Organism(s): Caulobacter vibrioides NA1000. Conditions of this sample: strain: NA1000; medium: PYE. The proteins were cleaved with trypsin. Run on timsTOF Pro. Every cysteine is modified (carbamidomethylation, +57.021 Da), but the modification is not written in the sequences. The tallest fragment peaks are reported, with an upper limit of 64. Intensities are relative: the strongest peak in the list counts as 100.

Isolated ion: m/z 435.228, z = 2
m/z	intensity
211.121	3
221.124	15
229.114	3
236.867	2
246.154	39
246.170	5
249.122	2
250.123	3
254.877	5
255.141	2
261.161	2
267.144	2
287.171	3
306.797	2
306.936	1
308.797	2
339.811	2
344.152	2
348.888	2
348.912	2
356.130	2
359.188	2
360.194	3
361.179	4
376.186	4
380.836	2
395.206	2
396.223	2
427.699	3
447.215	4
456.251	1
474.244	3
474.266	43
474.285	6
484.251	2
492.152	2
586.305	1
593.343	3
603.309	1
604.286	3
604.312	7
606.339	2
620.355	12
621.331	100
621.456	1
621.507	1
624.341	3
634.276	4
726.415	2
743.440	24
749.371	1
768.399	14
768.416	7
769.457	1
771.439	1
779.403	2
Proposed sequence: unknown